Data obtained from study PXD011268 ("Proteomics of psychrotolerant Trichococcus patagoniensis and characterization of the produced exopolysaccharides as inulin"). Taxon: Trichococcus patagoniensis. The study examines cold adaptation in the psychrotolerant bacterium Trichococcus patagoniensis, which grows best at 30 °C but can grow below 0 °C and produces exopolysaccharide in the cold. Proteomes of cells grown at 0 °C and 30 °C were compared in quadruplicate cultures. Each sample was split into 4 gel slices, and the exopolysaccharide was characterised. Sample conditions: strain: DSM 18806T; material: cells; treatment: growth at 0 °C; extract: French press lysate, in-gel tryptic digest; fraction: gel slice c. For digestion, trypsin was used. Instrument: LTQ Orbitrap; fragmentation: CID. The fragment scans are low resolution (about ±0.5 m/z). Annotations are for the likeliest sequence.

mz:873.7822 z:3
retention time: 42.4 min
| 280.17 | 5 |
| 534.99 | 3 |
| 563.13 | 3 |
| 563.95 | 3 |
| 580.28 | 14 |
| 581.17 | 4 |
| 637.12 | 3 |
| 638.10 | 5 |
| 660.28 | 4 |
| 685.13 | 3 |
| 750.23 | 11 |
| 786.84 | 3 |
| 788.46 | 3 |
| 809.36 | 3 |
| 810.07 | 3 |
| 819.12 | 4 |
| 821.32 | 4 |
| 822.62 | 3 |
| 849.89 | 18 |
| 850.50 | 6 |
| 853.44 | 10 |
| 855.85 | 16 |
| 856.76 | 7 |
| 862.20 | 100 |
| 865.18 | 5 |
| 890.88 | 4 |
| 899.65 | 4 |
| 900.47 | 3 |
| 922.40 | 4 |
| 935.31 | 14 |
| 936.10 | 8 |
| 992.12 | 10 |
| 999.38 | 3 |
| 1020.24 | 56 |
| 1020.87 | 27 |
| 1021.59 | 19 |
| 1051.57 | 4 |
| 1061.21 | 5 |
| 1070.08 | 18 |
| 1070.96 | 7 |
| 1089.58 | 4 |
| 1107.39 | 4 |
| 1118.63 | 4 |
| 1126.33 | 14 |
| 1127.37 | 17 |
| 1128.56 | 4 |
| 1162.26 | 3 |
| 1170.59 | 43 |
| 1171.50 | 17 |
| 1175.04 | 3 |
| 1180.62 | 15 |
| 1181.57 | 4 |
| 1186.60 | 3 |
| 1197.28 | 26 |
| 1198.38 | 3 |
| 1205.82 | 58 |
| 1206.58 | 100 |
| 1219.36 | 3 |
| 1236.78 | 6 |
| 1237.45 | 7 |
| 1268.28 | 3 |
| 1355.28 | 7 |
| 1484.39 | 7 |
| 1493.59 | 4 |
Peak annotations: b6-NH3 at 563.13, b6 at 580.28, b6 13C at 581.17, b7 at 637.12, b8 at 750.23, y6 at 809.36, b9 at 821.32, y24(3+) or b18(2+) at 849.89, y16(2+) at 899.65, y7 at 922.40, y17(2+) at 935.31, y18(2+) at 992.12, y19(2+) at 1020.24, y20(2+) at 1070.08, y9 at 1126.33, y21(2+) at 1127.37, y22(2+) at 1170.59, b23(2+) at 1180.62, y10 at 1197.28, y10 13C at 1198.38, y23(2+) at 1206.58, y11 at 1268.28, y12 at 1355.28, y13 at 1484.39, b16 at 1493.59
Interpretation: AHASNVGIASNLESAAGFLM[Dioxidation]EKEIK
Estimated confidence: more likely than not, 80%
Not ruled out: none close